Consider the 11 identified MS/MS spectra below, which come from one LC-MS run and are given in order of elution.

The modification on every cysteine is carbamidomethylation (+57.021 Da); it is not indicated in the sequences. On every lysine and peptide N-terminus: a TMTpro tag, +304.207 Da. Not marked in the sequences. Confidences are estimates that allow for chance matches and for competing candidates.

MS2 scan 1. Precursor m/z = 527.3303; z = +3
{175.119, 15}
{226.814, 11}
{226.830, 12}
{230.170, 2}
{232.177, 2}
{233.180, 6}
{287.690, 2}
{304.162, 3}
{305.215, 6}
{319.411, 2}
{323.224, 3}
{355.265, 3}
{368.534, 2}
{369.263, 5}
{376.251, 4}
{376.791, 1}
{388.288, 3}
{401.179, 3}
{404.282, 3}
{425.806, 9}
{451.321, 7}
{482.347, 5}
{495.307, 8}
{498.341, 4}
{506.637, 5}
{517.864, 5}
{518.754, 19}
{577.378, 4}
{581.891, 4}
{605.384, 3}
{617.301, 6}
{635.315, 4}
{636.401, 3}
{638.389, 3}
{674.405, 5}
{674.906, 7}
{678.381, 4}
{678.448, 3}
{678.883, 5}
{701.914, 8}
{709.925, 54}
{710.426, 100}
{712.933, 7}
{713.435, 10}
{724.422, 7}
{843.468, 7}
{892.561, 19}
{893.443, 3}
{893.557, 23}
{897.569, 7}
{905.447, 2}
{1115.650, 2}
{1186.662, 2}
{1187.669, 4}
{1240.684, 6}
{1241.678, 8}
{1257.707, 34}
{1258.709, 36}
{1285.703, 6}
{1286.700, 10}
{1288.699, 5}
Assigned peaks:
- 175.12: y(1) +R
- 304.16: y(2) +E
- 617.30: y(5) +AQN
- 843.47: y(7) +II
- 369.26: b(1)^2 +K
- 425.81: b(2)^2 +I
- 482.35: b(3)^2 +I
- 517.86: b(4)^2 +A
- 581.89: b(5)^2 +Q
- 401.18: y(3)-NH3
- 305.22: cleaved tag
Rank 1: KIIAQNER
Probability: 90%
Other contenders: none in contention
Modifications: only the fixed ones
Calculated mass: 1578.9703 Da
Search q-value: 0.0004
Organism: Bdellovibrio bacteriovorus

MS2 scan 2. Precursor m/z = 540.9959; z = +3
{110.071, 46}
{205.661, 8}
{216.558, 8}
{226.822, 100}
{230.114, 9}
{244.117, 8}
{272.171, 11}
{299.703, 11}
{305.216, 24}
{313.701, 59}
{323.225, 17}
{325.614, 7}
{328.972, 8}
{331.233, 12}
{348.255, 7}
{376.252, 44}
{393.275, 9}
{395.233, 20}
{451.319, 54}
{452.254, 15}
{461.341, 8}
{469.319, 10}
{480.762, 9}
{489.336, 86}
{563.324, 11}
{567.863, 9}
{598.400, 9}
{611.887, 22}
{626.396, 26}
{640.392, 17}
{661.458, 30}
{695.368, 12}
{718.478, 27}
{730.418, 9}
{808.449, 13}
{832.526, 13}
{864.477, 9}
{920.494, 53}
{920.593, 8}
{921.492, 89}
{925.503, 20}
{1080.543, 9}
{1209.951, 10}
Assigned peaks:
- 451.32: y(1) +K
- 661.46: y(3) +PL
- 331.23: y(3)^2
- 718.48: y(4) +G
- 832.53: y(5) +N
- 376.25: b(1) +A
- 489.34: b(2) +I
- 626.40: b(3) +H
- 313.70: b(3)^2
- 395.23: b(4)^2 +Y
- 452.25: b(5)^2 +N
- 480.76: b(6)^2 +G
- 348.26: a(1)
- 461.34: a(2)
- 598.40: a(3)
- 110.07: imm(H)
- 305.22: cleaved tag
Rank 1: AIHYNGPLK
Probability: 99%
Other contenders: none in contention
Modifications: only the fixed ones
Calculated mass: 1619.9645 Da
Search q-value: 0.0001
Organism: Bdellovibrio bacteriovorus

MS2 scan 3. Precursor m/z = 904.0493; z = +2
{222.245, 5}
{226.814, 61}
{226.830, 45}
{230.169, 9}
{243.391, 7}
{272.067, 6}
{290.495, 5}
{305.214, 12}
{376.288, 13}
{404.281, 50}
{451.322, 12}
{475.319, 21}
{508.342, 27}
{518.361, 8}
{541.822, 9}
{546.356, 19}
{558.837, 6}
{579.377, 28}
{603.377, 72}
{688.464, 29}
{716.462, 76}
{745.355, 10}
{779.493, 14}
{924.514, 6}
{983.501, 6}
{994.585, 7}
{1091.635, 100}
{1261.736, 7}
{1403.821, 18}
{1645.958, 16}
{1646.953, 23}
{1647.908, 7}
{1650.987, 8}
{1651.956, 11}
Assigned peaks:
- 451.32: y(1) +K
- 508.34: y(2) +G
- 579.38: y(3) +A
- 779.49: y(5) +SL
- 994.59: y(8) +GSA
- 1091.64: y(9) +P
- 1261.74: y(11) +GI
- 1403.82: y(13) +AA
- 404.28: b(1) +V
- 475.32: b(2) +A
- 546.36: b(3) +A
- 603.38: b(4) +G
- 716.46: b(5) +I
- 376.29: a(1)
- 518.36: a(3)
- 688.46: a(5)
- 305.21: cleaved tag
Rank 1: VAAGIPGSASLAGK
Probability: 99%
Other contenders: none in contention
Modifications: only the fixed ones
Calculated mass: 1806.0860 Da
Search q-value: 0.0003
Organism: Bdellovibrio bacteriovorus

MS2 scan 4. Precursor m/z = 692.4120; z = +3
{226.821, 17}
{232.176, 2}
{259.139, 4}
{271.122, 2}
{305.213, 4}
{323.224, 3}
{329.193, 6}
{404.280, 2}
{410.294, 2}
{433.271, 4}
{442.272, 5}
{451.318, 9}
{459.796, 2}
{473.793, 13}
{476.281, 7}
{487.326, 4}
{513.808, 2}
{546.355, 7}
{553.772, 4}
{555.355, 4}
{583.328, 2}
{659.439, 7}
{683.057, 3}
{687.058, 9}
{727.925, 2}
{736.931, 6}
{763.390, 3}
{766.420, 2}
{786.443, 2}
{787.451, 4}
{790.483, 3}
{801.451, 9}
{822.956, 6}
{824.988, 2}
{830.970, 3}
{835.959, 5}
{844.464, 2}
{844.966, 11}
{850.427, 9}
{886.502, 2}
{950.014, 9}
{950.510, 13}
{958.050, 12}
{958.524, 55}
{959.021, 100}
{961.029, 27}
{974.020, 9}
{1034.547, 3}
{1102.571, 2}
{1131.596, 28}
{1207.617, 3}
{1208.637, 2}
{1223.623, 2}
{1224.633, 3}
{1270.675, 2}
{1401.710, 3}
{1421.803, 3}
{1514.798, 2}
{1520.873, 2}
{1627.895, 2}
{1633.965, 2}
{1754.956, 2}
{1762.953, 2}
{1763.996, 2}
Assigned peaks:
- 329.19: y(3) +PGR
- 487.33: y(6)^2 +LKV
- 1421.80: y(10)
- 1520.87: y(11) +V
- 1633.97: y(12) +L
- 442.27: b(1) +H
- 555.36: b(2) +L
- 1102.57: b(7)
- 305.21: cleaved tag
Rank 1: HLVGEFDLKVPGR
Probability: 90%
Other contenders: none in contention
Modifications: only the fixed ones
Calculated mass: 2074.2184 Da
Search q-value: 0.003
Organism: Bdellovibrio bacteriovorus
Probable second peptide in the scan: QLLMRPAISASESITR (3+, m/z 693.06): y(4) 476.28, b(2) 546.36, b(3) 659.44, y(7) 763.39, b(4) 790.48, y(8) 850.43, y(10) 1034.55, y(11) 1131.60

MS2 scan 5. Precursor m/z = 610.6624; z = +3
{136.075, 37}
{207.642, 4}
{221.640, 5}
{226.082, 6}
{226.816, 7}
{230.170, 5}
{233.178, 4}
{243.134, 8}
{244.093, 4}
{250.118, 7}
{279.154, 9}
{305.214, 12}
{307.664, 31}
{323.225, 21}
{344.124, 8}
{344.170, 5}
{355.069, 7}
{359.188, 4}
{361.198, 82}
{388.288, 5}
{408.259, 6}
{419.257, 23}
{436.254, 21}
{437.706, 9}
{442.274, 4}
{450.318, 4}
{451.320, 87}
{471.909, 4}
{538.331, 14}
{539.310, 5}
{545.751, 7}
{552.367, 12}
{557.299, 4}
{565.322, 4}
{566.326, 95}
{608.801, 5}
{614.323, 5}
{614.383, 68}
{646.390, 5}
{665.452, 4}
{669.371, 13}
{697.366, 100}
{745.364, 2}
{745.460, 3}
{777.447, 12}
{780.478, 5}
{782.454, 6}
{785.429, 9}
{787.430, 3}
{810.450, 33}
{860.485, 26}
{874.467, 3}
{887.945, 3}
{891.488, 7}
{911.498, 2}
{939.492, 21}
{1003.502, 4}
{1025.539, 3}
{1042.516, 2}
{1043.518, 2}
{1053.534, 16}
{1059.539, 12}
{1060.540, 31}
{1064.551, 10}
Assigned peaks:
- 451.32: y(1) +K
- 614.38: y(2) +Y
- 777.45: y(3) +Y
- 891.49: y(4) +N
- 419.26: b(1) +N
- 566.33: b(2) +F
- 697.37: b(3) +M
- 810.45: b(4) +L
- 939.49: b(5) +E
- 1053.53: b(6) +N
- 874.47: y(4)-NH3
- 1003.50: y(5)-NH3
- 538.33: a(2)
- 669.37: a(3)
- 782.45: a(4)
- 911.50: a(5)
- 1025.54: a(6)
- 226.08: internal-EN-H2O
- 243.13: internal-LE
- 244.09: internal-EN
- 136.08: imm(Y)
- 305.21: cleaved tag
Rank 1: NFMLENYYK
Probability: 99%
Other contenders: none in contention
Modifications: only the fixed ones
Calculated mass: 1828.9679 Da
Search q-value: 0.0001
Organism: Bdellovibrio bacteriovorus
Probable second peptide in the scan: MPIVDWR (2+, m/z 610.84): y(2) 361.20, b(3) 646.39, b(4) 745.46, y(6) 785.43, b(5) 860.49

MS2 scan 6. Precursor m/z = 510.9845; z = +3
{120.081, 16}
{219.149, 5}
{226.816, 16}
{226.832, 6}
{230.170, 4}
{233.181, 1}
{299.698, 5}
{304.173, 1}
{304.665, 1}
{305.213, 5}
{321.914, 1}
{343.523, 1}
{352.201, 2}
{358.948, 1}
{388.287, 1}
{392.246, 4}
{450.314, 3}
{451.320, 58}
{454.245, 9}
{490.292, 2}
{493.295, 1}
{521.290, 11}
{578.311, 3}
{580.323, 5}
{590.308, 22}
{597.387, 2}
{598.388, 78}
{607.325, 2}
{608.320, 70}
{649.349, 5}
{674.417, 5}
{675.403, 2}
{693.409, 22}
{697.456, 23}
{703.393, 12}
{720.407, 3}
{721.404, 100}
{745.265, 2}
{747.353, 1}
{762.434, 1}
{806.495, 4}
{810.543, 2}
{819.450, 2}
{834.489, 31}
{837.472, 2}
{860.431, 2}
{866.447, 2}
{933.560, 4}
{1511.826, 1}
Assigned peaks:
- 451.32: y(1) +K
- 598.39: y(2) +F
- 299.70: y(2)^2
- 697.46: y(3) +V
- 810.54: y(4) +I
- 392.25: b(1) +S
- 521.29: b(2) +E
- 608.32: b(3) +S
- 721.40: b(4) +L
- 834.49: b(5) +I
- 933.56: b(6) +V
- 590.31: b(3)-H2O
- 703.39: b(4)-H2O
- 493.30: a(2)
- 580.32: a(3)
- 693.41: a(4)
- 806.50: a(5)
- 120.08: imm(F)
- 305.21: cleaved tag
Rank 1: SESLIVFK
Probability: 99%
Other contenders: none in contention
Modifications: only the fixed ones
Calculated mass: 1529.9314 Da
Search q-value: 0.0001
Organism: Bdellovibrio bacteriovorus
Probable second peptide in the scan: DTGALGLFK (3+, m/z 510.64): b(3) 578.31, b(4) 649.35, b(5) 762.43, b(6) 819.45

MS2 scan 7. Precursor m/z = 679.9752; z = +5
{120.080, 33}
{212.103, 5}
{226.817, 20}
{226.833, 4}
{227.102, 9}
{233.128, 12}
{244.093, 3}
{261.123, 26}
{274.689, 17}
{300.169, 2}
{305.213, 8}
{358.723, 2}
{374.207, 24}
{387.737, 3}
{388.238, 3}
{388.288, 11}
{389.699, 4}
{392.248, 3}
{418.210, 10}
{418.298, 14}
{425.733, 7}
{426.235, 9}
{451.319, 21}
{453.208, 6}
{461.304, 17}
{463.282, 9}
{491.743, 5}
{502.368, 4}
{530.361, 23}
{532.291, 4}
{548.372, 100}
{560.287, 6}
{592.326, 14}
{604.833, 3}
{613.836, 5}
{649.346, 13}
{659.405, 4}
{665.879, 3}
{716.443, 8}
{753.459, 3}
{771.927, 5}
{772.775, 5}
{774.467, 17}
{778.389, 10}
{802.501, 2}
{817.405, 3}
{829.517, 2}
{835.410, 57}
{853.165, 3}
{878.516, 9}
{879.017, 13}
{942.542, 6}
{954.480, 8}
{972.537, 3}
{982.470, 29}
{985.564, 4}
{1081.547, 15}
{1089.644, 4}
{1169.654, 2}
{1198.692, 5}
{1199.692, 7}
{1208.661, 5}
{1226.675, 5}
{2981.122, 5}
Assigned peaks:
- 451.32: y(1) +K
- 548.37: y(2) +P
- 274.69: y(2)^2
- 774.47: y(4) +PE
- 387.74: y(4)^2
- 985.56: y(6) +PN
- 1226.68: y(9) +PGS
- 613.84: y(9)^2
- 878.52: y(11)^2 +PK
- 392.25: b(1) +S
- 463.28: b(2) +A
- 592.33: b(3) +E
- 649.35: b(4) +G
- 778.39: b(5) +E
- 835.41: b(6) +G
- 982.47: b(7) +F
- 1081.55: b(8) +V
- 530.36: y(2)-H2O
- 659.41: y(3)-H2O
- 1208.66: y(9)-H2O
- 604.83: y(9)-H2O^2
- 1198.69: y(16)-H2O^2
- 817.41: b(6)-H2O
- 954.48: a(7)
- 212.10: internal-PN
- 227.10: internal-PE
- 233.13: internal-PY-CO
- 244.09: internal-GEG
- 261.12: internal-PY
- 300.17: internal-LW
- 374.21: internal-PYL
- 453.21: internal-PGSPN
- 560.29: internal-PYLW
- 716.44: internal-WPK
- 1089.64: internal-PYLWPK
- 120.08: imm(F)
- 305.21: cleaved tag
- 879.02: y(11)^2 isotope
Rank 1: SAEGEGFVPYLWPKPGSPNPEPK
Probability: 99%
Other contenders: none in contention
Modifications: only the fixed ones
Calculated mass: 3394.8383 Da
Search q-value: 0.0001
Organism: Bdellovibrio bacteriovorus

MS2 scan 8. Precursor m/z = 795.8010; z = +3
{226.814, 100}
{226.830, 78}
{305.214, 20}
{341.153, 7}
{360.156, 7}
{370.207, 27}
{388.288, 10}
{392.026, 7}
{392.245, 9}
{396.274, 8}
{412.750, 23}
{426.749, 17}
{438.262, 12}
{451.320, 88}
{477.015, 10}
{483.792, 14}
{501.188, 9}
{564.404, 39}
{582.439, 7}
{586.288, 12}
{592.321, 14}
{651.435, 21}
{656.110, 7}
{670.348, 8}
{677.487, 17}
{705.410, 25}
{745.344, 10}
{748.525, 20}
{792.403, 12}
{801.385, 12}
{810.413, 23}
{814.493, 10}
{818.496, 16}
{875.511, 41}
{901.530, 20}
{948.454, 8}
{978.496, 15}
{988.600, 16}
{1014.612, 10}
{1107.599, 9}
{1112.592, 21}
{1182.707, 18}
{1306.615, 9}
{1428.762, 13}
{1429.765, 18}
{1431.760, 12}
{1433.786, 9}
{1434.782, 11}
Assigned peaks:
- 451.32: y(1) +K
- 564.40: y(2) +I
- 651.44: y(3) +S
- 814.49: y(4) +Y
- 901.53: y(5) +S
- 1014.61: y(6) +L
- 1182.71: y(8) +PA
- 592.32: b(3) +ASE
- 705.41: b(4) +I
- 818.50: b(5) +I
- 875.51: b(6) +G
- 988.60: b(7) +I
- 305.21: cleaved tag
Rank 1: ASEIIGISQPALSYSIK
Probability: 99%
Other contenders: none in contention
Modifications: only the fixed ones
Calculated mass: 2384.3812 Da
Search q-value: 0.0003
Organism: Bdellovibrio bacteriovorus

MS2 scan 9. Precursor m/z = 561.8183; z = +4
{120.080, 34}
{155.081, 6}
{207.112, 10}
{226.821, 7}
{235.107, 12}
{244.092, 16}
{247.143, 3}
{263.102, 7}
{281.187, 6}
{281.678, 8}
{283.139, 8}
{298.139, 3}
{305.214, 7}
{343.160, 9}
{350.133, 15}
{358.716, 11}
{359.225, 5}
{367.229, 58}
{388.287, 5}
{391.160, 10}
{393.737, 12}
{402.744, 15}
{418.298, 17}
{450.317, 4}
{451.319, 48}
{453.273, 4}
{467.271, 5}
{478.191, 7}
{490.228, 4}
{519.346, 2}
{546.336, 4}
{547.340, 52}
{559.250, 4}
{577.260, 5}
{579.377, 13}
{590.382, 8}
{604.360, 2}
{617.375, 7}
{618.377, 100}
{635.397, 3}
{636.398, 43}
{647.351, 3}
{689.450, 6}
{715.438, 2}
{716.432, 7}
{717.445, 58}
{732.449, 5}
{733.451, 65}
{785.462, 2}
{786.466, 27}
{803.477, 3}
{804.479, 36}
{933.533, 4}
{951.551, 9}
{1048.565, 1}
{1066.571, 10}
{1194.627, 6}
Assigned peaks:
- 451.32: y(1) +K
- 579.38: y(2) +Q
- 636.40: y(3) +G
- 733.45: y(4) +P
- 367.23: y(4)^2
- 402.74: y(5)^2 +A
- 418.30: b(1) +L
- 547.34: b(2) +E
- 618.38: b(3) +A
- 717.45: b(4) +V
- 804.48: b(5) +S
- 951.55: b(6) +F
- 1066.57: b(7) +D
- 1194.63: b(8) +Q
- 281.68: y(2)-NH3^2
- 715.44: y(4)-H2O
- 716.43: y(4)-NH3
- 358.72: y(4)-NH3^2
- 786.47: b(5)-H2O
- 933.53: b(6)-H2O
- 1048.57: b(7)-H2O
- 519.35: a(2)
- 590.38: a(3)
- 689.45: a(4)
- 155.08: internal-PG
- 207.11: internal-SF-CO
- 235.11: internal-SF
- 244.09: internal-DQ
- 247.14: internal-VF
- 263.10: internal-FD
- 283.14: internal-PGQ
- 343.16: internal-DQV
- 350.13: internal-SFD
- 391.16: internal-FDQ
- 478.19: internal-SFDQ
- 490.23: internal-FDQV
- 120.08: imm(F)
- 305.21: cleaved tag
Rank 1: LEAVSFDQVFAPGQK
Probability: 99%
Other contenders: none in contention
Modifications: only the fixed ones
Calculated mass: 2243.2447 Da
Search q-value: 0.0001
Organism: Bdellovibrio bacteriovorus

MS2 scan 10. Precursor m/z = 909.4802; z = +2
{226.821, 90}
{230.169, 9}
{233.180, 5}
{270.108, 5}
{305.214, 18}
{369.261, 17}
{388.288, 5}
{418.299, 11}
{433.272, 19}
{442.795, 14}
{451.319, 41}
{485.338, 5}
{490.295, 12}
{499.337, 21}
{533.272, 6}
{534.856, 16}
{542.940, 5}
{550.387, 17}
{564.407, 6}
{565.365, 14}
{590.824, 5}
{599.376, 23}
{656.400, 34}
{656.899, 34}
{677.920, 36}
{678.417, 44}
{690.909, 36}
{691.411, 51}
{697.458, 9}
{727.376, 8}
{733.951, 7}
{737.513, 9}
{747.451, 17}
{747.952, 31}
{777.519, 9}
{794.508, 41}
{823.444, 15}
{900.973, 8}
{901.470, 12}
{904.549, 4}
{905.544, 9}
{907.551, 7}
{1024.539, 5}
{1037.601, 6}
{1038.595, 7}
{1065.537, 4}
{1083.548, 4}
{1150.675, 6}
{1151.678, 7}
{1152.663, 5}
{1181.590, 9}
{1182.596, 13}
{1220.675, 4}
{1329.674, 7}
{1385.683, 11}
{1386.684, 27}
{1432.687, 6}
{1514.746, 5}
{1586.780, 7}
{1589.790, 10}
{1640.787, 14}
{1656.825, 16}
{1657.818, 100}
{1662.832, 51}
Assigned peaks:
- 823.44: y(7)
- 1181.59: y(11)
- 1385.68: y(13) +GF
- 433.27: b(1) +Q
- 490.30: b(2) +G
- 369.26: y(3)-H2O
- 900.97: precursor-NH3^2
- 305.21: cleaved tag
- 901.47: precursor-NH3^2 isotope
- 1182.60: y(11) isotope
Rank 1: QGFGTAESFMALVR
Probability: 90%
Other contenders: none in contention
Modifications: only the fixed ones
Calculated mass: 1816.9466 Da
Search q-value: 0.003
Organism: Bdellovibrio bacteriovorus

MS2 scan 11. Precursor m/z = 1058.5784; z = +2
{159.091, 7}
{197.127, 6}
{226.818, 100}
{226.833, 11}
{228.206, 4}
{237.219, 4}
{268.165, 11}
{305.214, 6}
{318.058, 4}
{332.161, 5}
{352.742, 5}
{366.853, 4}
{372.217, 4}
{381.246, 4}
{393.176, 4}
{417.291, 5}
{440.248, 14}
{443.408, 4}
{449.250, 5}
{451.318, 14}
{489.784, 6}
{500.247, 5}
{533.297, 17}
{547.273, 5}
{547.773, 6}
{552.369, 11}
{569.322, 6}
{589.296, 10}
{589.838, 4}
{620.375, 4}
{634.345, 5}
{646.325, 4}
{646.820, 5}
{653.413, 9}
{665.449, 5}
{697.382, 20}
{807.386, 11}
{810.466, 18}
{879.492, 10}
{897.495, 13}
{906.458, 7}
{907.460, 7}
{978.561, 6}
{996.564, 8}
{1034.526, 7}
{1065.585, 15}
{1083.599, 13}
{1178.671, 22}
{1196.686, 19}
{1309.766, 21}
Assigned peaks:
- 807.39: y(8)
- 569.32: b(2) +TY
- 697.38: b(3) +Q
- 810.47: b(4) +I
- 897.50: b(5) +S
- 996.56: b(6) +V
- 1083.60: b(7) +S
- 1196.69: b(8) +L
- 1309.77: b(9) +I
- 879.49: b(5)-H2O
- 978.56: b(6)-H2O
- 1065.59: b(7)-H2O
- 1178.67: b(8)-H2O
- 268.17: internal-PVA
- 381.25: internal-IPVA
- 393.18: internal-ASYA
- 589.30: internal-PVASYA
- 305.21: cleaved tag
Rank 1: TYQISVSLIPVASYAAE
Probability: 99%
Other contenders: none in contention
Modifications: only the fixed ones
Calculated mass: 2115.1424 Da
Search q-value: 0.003
Organism: Bdellovibrio bacteriovorus

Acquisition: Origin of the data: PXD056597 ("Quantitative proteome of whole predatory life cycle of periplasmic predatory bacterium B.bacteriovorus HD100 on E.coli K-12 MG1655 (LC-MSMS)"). The sample derives from Bdellovibrio bacteriovorus HD100. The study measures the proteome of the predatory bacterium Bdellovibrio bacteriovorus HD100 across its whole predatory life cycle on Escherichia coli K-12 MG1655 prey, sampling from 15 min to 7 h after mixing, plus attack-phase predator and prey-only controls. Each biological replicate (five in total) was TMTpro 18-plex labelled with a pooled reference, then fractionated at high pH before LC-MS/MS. Conditions of this sample: strain: HD100 and K-12 MG1655; material: cell pellet; genotype: wild type; medium: Ca/HEPES buffer. The peptides result from digestion with trypsin. Tandem mass spectra were obtained on Orbitrap Fusion Lumos.